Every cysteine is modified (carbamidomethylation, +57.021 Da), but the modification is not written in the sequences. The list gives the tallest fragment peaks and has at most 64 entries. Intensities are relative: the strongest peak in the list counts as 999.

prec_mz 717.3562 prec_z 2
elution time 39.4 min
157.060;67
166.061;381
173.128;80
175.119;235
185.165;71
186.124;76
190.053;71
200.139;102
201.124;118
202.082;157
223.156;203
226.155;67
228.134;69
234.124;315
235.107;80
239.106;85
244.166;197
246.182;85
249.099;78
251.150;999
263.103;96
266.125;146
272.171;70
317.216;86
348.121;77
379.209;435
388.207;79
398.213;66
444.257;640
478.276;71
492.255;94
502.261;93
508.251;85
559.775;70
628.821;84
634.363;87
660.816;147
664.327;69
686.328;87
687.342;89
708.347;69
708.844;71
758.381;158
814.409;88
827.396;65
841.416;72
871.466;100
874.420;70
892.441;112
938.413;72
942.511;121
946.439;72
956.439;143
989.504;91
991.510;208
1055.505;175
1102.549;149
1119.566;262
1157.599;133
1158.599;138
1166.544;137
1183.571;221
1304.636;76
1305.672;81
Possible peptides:
* IHQVEYAM[Oxidation]EAVK (0.99)
Molecular formula: C63H100N16O20S; Precursor mass error: -2.9 ppm; Share of listed intensity explained: 42%; Backbone bonds with an ion: 9 of 11; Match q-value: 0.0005; Measured neutral mass: 1432.698 Da; Residues the ladder does not order: M8-E9, V11-K12
Annotation: y2 +VK 246.182, y3 +A 317.216, y6 +AM[Oxidation]E 664.327, y7 +Y 827.396, y8 +E 956.439, y9 +V 1055.505, y10 +Q 1183.571, y11++ +H 660.816, b2 +IH 251.150, b3 +Q 379.209, b4 +V 478.276, b7 +EYA 841.416, y8-CH4SO 892.441, y9-CH4SO 991.510, y10-CH4SO 1119.566, y10-NH3 1166.544, y11-CH4SO++ 628.821, a2 223.156, precursor-H2O++ 708.347, precursor-NH3++ 708.844, AM[Oxidation]E internal 348.121

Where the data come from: Peptides were produced with trypsin as the protease. The peptides were measured on Q Exactive.